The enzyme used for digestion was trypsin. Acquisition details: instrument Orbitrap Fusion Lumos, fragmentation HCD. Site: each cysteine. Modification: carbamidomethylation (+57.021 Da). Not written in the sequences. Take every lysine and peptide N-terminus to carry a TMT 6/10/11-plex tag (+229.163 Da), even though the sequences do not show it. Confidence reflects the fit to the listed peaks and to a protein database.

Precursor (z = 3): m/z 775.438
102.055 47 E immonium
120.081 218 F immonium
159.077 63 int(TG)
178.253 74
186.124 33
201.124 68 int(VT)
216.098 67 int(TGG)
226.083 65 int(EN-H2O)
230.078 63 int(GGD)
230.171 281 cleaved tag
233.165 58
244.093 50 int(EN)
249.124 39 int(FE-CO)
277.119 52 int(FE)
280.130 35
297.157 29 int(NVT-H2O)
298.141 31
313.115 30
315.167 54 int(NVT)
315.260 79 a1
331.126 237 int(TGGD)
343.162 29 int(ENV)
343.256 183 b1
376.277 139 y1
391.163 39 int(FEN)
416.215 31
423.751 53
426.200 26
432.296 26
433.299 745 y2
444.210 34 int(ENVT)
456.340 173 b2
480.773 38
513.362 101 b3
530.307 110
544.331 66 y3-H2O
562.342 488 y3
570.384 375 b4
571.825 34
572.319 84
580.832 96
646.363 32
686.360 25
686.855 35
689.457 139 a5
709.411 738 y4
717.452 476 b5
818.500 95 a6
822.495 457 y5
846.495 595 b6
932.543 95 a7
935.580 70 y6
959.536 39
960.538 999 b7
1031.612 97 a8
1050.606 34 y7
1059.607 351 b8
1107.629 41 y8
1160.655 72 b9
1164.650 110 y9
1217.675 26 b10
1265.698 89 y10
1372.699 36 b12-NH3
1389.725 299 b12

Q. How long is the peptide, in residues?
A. Peptide length = 18 residues.

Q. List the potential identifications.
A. IIGGFENVTGGDILFEGK
ID confidence: 0.99

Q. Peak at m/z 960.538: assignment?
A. m/z 960.538 is b7: the first 7 residues (IIGGFEN), charge 1+.

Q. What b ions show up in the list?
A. b1, b2, b3, b4, b5, b6, b7, b8, b9, b10 and b12.